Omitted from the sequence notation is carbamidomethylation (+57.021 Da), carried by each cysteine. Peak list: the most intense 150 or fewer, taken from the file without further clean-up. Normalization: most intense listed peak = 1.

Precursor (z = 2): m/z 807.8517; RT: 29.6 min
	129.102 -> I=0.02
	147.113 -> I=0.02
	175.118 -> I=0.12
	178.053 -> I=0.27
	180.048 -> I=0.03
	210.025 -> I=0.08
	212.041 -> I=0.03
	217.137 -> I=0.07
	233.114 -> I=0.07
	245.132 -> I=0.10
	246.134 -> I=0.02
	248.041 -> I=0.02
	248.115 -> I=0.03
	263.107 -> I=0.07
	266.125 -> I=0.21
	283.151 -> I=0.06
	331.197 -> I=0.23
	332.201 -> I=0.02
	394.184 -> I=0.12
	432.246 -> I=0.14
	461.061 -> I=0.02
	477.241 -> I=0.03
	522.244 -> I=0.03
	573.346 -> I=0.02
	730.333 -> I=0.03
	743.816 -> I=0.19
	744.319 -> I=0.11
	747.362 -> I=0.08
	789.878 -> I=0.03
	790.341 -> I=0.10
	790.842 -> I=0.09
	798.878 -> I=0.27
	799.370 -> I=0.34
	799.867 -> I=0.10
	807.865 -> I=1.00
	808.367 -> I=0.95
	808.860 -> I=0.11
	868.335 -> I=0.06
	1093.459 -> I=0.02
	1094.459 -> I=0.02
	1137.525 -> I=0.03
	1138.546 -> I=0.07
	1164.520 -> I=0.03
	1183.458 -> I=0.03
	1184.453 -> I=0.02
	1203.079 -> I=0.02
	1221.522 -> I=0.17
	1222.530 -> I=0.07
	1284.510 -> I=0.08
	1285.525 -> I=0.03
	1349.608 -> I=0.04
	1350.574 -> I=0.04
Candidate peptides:
  GAHQGACADWETPSK (near certain)
Modified residues: only the fixed ones
Calculated mass: 1613.6893 Da
Precursor error: -0.3 ppm
Intensity explained: 29%
Bonds covered: 8 of 14
Order not shown by the fragments: G1-A2, G5-A6, C7-D9, W10-E11, P13-S14
Assignments: 129.10 is y1-H2O | 147.11 is y1 | 248.12 is b3-H2O | 266.13 is b3 | 331.20 is y3 | 332.20 is y3 isotope | 394.18 is b4 | 432.25 is y4 | 522.24 is b6 | 730.33 is y6-NH3 | 743.82 is y13^2+ | 744.32 is y13^2+ isotope | 747.36 is y6 | 868.34 is b9 | 1093.46 is y9 | 1094.46 is y9 isotope | 1183.46 is b11 | 1184.45 is b11 isotope | 1221.52 is y11 | 1222.53 is y11 isotope | 1284.51 is b12 | 1285.53 is b12 isotope

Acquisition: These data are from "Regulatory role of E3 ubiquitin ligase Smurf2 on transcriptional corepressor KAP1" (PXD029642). Sample: Homo sapiens. Recorded for this sample: strain: HEK293T; material: cells; genotype: FLAG-KAP1 overexpression. Protease for the digest: trypsin. For these measurements the instrument was Q Exactive and fragmentation was done by HCD.